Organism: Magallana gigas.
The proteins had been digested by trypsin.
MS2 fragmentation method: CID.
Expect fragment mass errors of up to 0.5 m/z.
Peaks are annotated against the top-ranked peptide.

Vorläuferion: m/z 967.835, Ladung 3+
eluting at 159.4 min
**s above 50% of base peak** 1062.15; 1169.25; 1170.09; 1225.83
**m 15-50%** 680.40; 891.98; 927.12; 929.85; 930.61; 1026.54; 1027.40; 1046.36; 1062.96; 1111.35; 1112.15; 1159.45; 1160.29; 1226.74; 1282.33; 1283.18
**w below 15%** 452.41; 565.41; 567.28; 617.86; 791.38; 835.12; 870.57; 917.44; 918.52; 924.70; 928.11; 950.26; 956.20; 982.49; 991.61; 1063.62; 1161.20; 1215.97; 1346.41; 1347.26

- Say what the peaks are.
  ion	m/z
y(7)	917.44
y(8) +E	1046.36
y(9) +L	1159.45
y(13)++	791.38
y(14)++ +S	835.12
y(15)++ +A	870.57
y(16)++ +I	927.12
y(18)++ +AQ	1026.54
y(19)++ +A	1062.15
y(20)++ +V	1111.35
y(21)++ +D	1169.25
y(22)++ +I	1225.83
y(23)++ +L	1282.33
y(24)++ +Q	1346.41
y(25)+++ +P	930.61
b(4)	452.41
b(5) +I	565.41
b(6) +D	680.40
y(9) M+1	1160.29

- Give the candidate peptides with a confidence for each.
  LPQLIDVAAQIASGMAYLESQNYIHR, 99%

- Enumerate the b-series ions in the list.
  b4, b5 and b6.

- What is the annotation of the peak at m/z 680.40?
  At m/z 680.40: b(6), corresponding to the first 6 residues (LPQLID), charge 1+.